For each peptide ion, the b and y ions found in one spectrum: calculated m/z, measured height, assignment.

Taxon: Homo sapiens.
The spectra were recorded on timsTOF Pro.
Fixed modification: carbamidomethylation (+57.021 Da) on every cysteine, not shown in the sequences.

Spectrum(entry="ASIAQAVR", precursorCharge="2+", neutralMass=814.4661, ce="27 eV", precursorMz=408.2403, peaks={272.160: (30, "b3+"), 274.187: (84, "y2+"), 345.224: (52, "y3+"), 473.283: (100, "y4+"), 544.320: (34, "y5+"), 657.404: (50, "y6+"), 744.436: (44, "y7+")})

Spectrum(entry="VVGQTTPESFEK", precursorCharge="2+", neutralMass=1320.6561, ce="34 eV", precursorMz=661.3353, peaks={384.224: (80, "b4+"), 423.224: (89, "y3+"), 510.256: (54, "y4+"), 736.351: (86, "y6+"), 837.399: (76, "y7+"), 938.447: (100, "y8+"), 1046.515: (61, "b10+"), 1066.505: (61, "y9+"), 1123.527: (76, "y10+")})

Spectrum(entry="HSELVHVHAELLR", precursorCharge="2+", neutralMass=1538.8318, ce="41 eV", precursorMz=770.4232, peaks={225.098: (82, "b2+"), 354.141: (53, "b3+"), 401.287: (38, "y3+"), 467.225: (17, "b4+"), 566.293: (31, "b5+"), 601.367: (49, "y5+"), 703.352: (44, "b6+"), 738.426: (45, "y6+"), 802.421: (4, "b7+"), 837.494: (32, "y7+"), 939.480: (44, "b8+"), 974.553: (100, "y8+"), 1073.621: (30, "y9+"), 1186.705: (35, "y10+"), 1402.780: (18, "y12+")})

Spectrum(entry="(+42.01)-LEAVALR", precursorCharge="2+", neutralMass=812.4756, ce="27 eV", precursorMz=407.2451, peaks={288.203: (42, "y2+"), 356.182: (32, "b3+"), 359.240: (60, "y3+"), 458.309: (73, "y4+"), 529.346: (100, "y5+"), 658.388: (57, "y6+")})

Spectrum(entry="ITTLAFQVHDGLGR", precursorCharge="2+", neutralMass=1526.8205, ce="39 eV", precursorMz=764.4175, peaks={402.246: (57, "y4+"), 429.271: (38, "b4+"), 500.308: (50, "b5+"), 517.273: (29, "y5+"), 647.376: (53, "b6+"), 654.332: (24, "y6+"), 753.400: (100, "y7+"), 775.435: (38, "b7+"), 881.459: (53, "y8+"), 1028.527: (73, "y9+"), 1099.564: (48, "y10+"), 1126.589: (5, "b10+"), 1212.648: (46, "y11+"), 1313.696: (19, "y12+")})

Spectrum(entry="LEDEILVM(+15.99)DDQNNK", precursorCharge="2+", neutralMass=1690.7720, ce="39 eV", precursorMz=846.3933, peaks={261.156: (90, "y2+"), 358.161: (85, "b3+"), 487.203: (31, "b4+"), 503.257: (44, "y4+"), 600.288: (100, "b5+"), 618.284: (55, "y5+"), 713.372: (42, "b6+"), 733.311: (51, "y6+"), 812.440: (29, "b7+"), 880.346: (37, "y7+"), 959.475: (17, "b8+"), 979.415: (83, "y8+"), 1074.502: (39, "b9+"), 1092.499: (50, "y9+"), 1205.583: (30, "y10+")})

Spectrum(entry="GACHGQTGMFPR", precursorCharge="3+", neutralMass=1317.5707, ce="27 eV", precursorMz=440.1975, peaks={272.172: (53, "y2+"), 419.240: (47, "y3+"), 426.155: (30, "b4+"), 483.177: (56, "b5+"), 515.748: (83, "y9++"), 550.281: (43, "y4+"), 607.302: (65, "y5+"), 611.235: (22, "b6+"), 708.350: (75, "y6+"), 893.430: (100, "y8+")})

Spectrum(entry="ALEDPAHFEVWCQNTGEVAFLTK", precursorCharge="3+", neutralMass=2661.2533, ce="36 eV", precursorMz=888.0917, peaks={248.160: (33, "y2+"), 505.733: (55, "b9++"), 508.313: (35, "y4+"), 555.267: (17, "b10++"), 579.350: (55, "y5+"), 597.288: (25, "b6+"), 604.320: (82, "y11++"), 648.306: (70, "b11++"), 678.419: (83, "y6+"), 684.335: (100, "y12++"), 728.322: (60, "b12++"), 777.375: (59, "y13++"), 792.351: (68, "b13++"), 807.461: (26, "y7+"), 826.909: (51, "y14++"), 849.372: (60, "b14++"), 864.483: (45, "y8+"), 881.415: (29, "b8+"), 899.896: (41, "b15++"), 928.407: (71, "b16++"), 965.530: (45, "y9+"), 1010.458: (55, "b9+"), 1079.573: (49, "y10+"), 1109.526: (84, "b10+"), 1117.539: (21, "y19++"), 1239.573: (49, "y21++"), 1295.605: (11, "b11+"), 1367.662: (6, "y12+"), 1455.636: (44, "b12+")})

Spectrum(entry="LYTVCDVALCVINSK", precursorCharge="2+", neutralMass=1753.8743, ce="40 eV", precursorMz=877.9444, peaks={277.155: (10, "b2+"), 378.202: (87, "b3+"), 461.272: (52, "y4+"), 560.340: (71, "y5+"), 720.371: (80, "y6+"), 752.328: (88, "b6+"), 851.397: (81, "b7+"), 904.492: (84, "y8+"), 1003.560: (34, "y9+"), 1035.518: (31, "b9+"), 1118.587: (100, "y10+"), 1278.618: (69, "y11+"), 1478.734: (95, "y13+")})

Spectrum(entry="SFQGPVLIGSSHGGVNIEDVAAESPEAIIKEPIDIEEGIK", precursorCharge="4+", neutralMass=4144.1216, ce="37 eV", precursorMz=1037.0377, peaks={363.166: (50, "b3+"), 420.188: (46, "b4+"), 616.309: (52, "b6+"), 634.325: (67, "b13++"), 688.388: (24, "y6+"), 712.370: (32, "b15++"), 729.393: (54, "b7+"), 784.451: (52, "y14++"), 897.498: (60, "y16++"), 1041.054: (64, "y19++"), 1076.573: (33, "y20++"), 1176.577: (12, "b24++"), 1183.620: (100, "y22++"), 1248.142: (49, "y23++"), 1304.684: (26, "y24++")})

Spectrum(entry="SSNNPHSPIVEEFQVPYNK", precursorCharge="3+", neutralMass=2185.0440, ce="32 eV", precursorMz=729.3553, peaks={467.723: (85, "b9++"), 500.210: (66, "b5+"), 517.257: (59, "b10++"), 521.272: (86, "y4+"), 581.778: (68, "b11++"), 620.340: (30, "y5+"), 637.269: (52, "b6+"), 646.299: (71, "b12++"), 724.301: (47, "b7+"), 731.882: (83, "y12++"), 748.399: (97, "y6+"), 783.863: (76, "b14++"), 821.354: (55, "b8+"), 881.923: (54, "b16++"), 895.467: (100, "y7+"), 934.438: (37, "b9+"), 1006.497: (52, "y17++"), 1024.510: (45, "y8+"), 1033.506: (6, "b10+"), 1153.552: (57, "y9+"), 1252.621: (39, "y10+")})

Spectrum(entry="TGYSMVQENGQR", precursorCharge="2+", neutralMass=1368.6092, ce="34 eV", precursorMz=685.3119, peaks={303.178: (55, "y2+"), 360.199: (89, "y3+"), 409.172: (41, "b4+"), 474.242: (18, "y4+"), 540.212: (42, "b5+"), 603.284: (48, "y5+"), 639.281: (28, "b6+"), 731.343: (100, "y6+"), 830.411: (94, "y7+"), 961.452: (43, "y8+"), 1048.484: (94, "y9+")})